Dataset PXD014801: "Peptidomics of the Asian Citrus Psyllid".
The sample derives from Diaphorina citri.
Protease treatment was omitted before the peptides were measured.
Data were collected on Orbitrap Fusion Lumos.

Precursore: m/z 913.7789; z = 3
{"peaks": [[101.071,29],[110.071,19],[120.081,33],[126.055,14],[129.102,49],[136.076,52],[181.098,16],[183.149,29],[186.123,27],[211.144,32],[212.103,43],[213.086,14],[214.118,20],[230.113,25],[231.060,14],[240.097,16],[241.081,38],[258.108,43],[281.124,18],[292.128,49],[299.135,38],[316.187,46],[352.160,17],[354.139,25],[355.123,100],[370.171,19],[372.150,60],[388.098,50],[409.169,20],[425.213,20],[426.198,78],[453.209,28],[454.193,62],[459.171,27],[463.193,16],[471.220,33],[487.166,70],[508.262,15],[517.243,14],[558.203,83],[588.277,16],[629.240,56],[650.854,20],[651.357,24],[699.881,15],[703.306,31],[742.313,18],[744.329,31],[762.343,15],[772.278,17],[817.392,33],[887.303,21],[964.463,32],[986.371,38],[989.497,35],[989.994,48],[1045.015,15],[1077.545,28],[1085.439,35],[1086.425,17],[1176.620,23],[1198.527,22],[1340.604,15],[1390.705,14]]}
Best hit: QENVYQPNSAFADVVIFHQNKQY
Certainty: 0.90
Could also be: none
Modified residues: none
Chemical formula: C124H179N33O38
Calculated mass: 2738.3089 Da
Error: +2.2 ppm
Intensity explained: 50%
Cleavages seen: 9 of 22
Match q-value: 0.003
Neutral mass: 2738.315 Da
Residues the ladder does not order: Q1-E2, Y5-Q6, P7-A12, D13-V14, H18-Y23
Labelled peaks: a1 at 101.07 | imm H at 110.07 | imm F at 120.08 | imm Y at 136.08 | a2 at 230.11 | b2-18 at 240.10 | b2-17 at 241.08 | b2 at 258.11 | int. PNS-18 at 281.12 | y2-18 at 292.13 | int. PNS at 299.14 | b3-18 at 354.14 | b3-17 at 355.12 | int. PNSA at 370.17 | b3 at 372.15 | b4-18 at 453.21 | b4-17 at 454.19 | b4 at 471.22 | int. HQNK at 508.26 | int. PNSAF at 517.24 | int. PNSAFA at 588.28 | b6-18 at 744.33 | b6 at 762.34 | y6 at 817.39 | y7 at 964.46 | y17^2+ at 989.50 | y17^2+ iso1 at 989.99 | y18-17^2+ at 1045.02 | y8 at 1077.55 | y9 at 1176.62 | y11 at 1390.71